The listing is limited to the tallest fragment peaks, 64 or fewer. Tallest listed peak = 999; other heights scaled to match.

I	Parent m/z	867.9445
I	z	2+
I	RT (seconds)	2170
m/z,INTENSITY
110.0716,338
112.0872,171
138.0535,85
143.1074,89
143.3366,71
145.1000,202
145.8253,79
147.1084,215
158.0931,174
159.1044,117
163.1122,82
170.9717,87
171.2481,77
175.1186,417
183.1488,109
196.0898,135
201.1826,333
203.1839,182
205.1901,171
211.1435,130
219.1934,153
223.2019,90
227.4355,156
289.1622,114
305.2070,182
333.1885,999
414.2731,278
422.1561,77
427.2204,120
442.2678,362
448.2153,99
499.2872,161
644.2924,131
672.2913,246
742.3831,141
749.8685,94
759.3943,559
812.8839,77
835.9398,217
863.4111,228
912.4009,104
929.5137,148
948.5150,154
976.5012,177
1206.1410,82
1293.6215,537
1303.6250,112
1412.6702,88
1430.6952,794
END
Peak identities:
y1 175.1186
y3 333.1885
y4 448.2153
y7 759.3943
y9 929.5137
y12 1293.6215
b1 442.2678
b2 499.2872
b5 863.4111
b6 976.5012
y1-NH3 158.0931
y7-NH3 742.3831
a1 414.2731
int. IP-CO 183.1488
int. IP 211.1435
int. PITD 427.2204
imm(H) 110.0716
imm(R-NH3) 112.0872
Candidate: (itraq8)-HGFC(cam)GIPITDTGR (confidence 99%)
Mods: an iTRAQ 8-plex tag on the N-terminus and carbamidomethylation on C4 | Monoisotopic mass: 1733.8826 Da | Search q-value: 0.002 | Protein match: Inosine-5'-monophosphate dehydrogenase (IMPDH2, A0A8C2SJ22) | Position in protein: 137-149 | Taxon: Capra hircus | Measured neutral mass: 1733.874 Da

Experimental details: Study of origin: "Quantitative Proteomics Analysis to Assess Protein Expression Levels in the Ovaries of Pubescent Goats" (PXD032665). The analysed material came from Capra hircus. Sample details: strain: Anhui white goat; material: ovary; itraq mix: prepubertal and pubertal ovaries. Proteolysis was carried out with trypsin. Analysis was carried out on Q Exactive HF.